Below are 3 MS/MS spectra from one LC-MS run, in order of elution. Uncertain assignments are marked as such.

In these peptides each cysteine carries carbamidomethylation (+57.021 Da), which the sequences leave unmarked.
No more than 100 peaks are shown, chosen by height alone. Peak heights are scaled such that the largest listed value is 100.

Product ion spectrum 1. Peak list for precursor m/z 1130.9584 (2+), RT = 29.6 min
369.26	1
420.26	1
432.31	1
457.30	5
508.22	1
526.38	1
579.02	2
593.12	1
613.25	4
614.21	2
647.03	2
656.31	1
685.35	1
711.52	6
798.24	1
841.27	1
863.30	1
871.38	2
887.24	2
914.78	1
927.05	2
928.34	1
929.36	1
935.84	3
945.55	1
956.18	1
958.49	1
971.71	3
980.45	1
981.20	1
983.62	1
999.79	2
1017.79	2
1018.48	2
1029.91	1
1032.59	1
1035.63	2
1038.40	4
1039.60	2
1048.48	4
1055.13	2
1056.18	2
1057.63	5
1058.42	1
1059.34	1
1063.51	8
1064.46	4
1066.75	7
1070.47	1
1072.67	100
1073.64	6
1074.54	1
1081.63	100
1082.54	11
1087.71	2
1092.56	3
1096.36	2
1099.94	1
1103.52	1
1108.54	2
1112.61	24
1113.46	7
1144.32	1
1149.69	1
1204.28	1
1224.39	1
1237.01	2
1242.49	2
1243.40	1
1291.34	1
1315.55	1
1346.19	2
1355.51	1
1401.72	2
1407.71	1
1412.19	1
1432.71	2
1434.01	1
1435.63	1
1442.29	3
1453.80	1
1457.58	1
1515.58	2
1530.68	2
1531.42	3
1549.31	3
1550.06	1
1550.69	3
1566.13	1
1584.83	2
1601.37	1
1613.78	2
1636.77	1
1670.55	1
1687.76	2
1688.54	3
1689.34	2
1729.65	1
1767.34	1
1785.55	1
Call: AMAEEDNGSIGEETDSS[+79.9663]PGRK as its M+1 isotope (95%)
Elemental formula: C85H139N26O42PS
Fragment annotation:
| m/z | ion |
|---|---|
| 457.30 | y(4) |
| 927.05 | y(8) |
| 1242.49 | y(11) |
| 1018.48 | b(10) |
| 1549.31 | b(15) |
| 613.25 | y(6)-H3PO4 |
| 1038.40 | y(9)-H2O |
| 1515.58 | y(15)-H3PO4 |
| 1531.42 | b(15)-H2O |
| 1081.63 | prec-H3PO4(2+) |
| 614.21 | y(6)-H3PO4 isotope |
| 1243.40 | y(11) isotope |

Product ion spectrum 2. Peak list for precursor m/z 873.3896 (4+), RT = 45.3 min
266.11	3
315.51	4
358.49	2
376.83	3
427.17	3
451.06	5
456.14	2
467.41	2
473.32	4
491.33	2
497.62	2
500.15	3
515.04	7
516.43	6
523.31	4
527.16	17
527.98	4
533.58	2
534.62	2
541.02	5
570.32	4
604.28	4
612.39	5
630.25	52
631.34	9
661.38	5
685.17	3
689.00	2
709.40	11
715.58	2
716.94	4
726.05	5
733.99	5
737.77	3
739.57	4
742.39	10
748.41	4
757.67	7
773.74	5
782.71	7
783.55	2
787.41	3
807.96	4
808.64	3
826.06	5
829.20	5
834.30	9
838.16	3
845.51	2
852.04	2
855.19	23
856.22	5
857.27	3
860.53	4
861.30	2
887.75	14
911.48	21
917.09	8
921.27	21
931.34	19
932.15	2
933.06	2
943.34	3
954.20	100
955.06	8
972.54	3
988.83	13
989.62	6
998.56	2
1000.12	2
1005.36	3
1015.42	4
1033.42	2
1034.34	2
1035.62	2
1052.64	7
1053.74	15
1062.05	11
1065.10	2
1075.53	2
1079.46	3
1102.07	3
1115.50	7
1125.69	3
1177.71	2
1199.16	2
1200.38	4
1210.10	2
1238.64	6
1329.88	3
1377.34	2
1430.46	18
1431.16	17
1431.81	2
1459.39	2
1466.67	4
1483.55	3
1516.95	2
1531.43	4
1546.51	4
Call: RLS[+79.9663]LT[+79.9663]PDPEKGEPPALDPESQGGEAQPPECK as its M+1 isotope (90%) / RLS[+79.9663]LT[+79.9663]PDPEKGEPPALDPESQ[+0.9840]GGEAQPPECK (5%)
Elemental formula: C141H227N39O58P2S
Fragment annotation for the leading candidate:
| m/z | ion |
|---|---|
| 630.25 | y(5) |
| 1015.42 | y(9) |
| 943.34 | b(7) |
| 1483.55 | b(12) |
| 931.34 | b(16)(2+) |
| 1102.07 | b(19)(2+) |
| 887.75 | b(24)(3+) |
| 911.48 | b(25)(3+) |
| 1062.05 | b(29)(3+) |
| 845.51 | b(7)-H3PO4 |
| 826.06 | b(15)-H3PO4(2+) |
| 855.19 | b(24)-H3PO4(3+) |
| 954.20 | b(26)(3+) or b(27)-H3PO4(3+) |
| 988.83 | b(18)-H3PO4(2+) or b(17)(2+) |
| 1430.46 | b(27)-H3PO4(2+) or b(26)(2+) |
| 631.34 | y(5) isotope |

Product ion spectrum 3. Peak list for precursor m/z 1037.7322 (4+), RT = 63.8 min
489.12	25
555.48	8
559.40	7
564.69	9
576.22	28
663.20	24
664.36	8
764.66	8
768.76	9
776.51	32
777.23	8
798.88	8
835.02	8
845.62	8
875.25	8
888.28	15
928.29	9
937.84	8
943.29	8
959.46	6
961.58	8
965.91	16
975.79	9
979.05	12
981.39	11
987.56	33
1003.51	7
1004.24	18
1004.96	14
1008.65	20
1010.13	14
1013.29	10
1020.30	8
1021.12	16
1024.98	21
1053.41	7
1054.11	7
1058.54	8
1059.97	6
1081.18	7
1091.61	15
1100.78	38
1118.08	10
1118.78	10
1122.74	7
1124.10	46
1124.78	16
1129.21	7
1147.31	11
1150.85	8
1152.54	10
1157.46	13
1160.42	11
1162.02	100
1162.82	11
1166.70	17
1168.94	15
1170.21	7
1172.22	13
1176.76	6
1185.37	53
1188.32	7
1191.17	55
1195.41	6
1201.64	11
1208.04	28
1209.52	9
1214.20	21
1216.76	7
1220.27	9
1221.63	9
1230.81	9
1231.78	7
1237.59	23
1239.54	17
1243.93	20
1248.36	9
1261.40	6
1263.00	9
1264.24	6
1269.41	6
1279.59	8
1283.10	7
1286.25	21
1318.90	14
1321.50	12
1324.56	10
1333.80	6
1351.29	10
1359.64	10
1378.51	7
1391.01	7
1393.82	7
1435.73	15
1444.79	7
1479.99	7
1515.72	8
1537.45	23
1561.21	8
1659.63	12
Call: AASEQQADASGGDS[+79.9663]PKDESKPPYSYAQLIVQAISSAQDR as its M+2 isotope (35%) / AASEQQADASGGDSPKDES[+79.9663]KPPYSYAQLIVQAISSAQDR as its M+2 isotope (20%) / AAS[+79.9663]EQQADASGGDSPKDESKPPYSYAQLIVQAISSAQDR as its M+2 isotope (20%) / AASEQQADAS[+79.9663]GGDSPKDESKPPYSYAQLIVQAISSAQDR as its M+2 isotope (5%)
Fragment annotation for the leading candidate:
| m/z | ion |
|---|---|
| 489.12 | y(4) |
| 576.22 | y(5) |
| 663.20 | y(6) |
| 776.51 | y(7) |
| 1054.11 | y(19)(2+) |
| 959.46 | b(10) |
| 1188.32 | b(13) |
| 1359.64 | b(26)(2+) |
| 987.56 | b(28)(3+) |
| 1100.78 | b(31)(3+) |
| 1124.10 | b(32)(3+) |
| 1191.17 | b(34)(3+) |
| 1162.02 | y(21)(2+) or b(33)(3+) |
| 1537.45 | y(27)(2+) or b(30)-H3PO4(2+) |
| 664.36 | y(6) isotope |

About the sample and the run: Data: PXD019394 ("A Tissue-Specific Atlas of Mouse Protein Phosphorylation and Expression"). Sample: Mus musculus. Recorded for this sample: run type: fraction series; material: testis; extract: phosphopeptides, SCX-IMAC enrichment; fraction: 8. Peptides were produced with trypsin as the protease. The mass spectrometer used was LTQ Orbitrap, with CID as the fragmentation method. Fragment m/z values are accurate only to about 0.5.